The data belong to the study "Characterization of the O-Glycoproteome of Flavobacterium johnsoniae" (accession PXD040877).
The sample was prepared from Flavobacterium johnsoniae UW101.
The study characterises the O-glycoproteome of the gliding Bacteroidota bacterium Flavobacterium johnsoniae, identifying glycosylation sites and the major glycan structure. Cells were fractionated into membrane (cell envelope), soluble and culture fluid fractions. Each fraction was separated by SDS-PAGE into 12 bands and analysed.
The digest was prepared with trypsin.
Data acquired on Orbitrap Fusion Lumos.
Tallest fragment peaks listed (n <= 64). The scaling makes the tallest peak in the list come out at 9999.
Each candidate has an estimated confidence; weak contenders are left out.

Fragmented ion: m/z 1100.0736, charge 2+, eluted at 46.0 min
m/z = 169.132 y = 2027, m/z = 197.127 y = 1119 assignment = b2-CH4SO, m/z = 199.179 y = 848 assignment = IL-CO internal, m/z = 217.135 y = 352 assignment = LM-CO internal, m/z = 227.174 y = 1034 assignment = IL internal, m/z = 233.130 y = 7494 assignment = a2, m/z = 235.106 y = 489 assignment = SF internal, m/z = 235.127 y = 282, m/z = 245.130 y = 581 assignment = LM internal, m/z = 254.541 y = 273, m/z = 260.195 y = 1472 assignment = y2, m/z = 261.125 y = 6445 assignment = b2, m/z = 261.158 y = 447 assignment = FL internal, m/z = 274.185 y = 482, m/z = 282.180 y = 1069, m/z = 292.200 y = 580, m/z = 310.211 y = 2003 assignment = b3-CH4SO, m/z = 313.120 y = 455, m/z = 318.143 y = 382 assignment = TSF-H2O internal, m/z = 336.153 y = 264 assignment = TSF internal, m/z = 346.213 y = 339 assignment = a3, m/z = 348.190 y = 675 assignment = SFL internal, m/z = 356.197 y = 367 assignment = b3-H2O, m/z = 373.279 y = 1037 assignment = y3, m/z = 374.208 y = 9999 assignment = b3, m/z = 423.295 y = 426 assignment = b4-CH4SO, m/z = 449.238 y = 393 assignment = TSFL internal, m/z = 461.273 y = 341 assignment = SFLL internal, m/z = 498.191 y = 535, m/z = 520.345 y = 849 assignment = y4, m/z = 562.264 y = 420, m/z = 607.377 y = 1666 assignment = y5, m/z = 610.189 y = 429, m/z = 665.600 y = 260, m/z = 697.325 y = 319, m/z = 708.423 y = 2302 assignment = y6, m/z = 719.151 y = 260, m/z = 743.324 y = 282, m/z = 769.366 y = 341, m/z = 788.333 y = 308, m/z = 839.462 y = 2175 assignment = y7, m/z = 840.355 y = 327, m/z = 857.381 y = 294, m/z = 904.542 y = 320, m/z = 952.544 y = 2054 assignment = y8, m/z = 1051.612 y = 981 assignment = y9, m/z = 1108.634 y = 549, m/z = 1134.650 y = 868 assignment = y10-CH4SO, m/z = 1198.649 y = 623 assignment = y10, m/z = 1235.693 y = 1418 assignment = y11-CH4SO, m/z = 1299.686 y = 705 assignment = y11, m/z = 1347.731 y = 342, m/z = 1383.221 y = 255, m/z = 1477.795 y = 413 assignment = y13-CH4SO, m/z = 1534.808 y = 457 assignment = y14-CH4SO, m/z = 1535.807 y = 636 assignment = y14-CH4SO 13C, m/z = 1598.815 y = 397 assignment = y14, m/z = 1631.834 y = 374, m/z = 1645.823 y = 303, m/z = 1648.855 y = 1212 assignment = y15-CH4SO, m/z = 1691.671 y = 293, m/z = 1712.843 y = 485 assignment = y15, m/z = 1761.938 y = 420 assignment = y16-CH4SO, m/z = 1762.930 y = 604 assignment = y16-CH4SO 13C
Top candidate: M(+15.99)ILLNGNQTM(+15.99)VLMTSFLLK
How sure: 99%
Other possibilities: none close
Mods: oxidation on M1 and oxidation on M10
Chemical formula: C97H167N23O28S3
Precursor mass error: -8.5 ppm
Explained intensity: 83%
Cleavages seen: 14 of 18
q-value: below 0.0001
From protein: Phosphoglucomutase/phosphomannomutase alpha/beta/alpha domain I (Fjoh_0112, A5FNR5)
Position in protein: 318-336
Protein's organism: Flavobacterium johnsoniae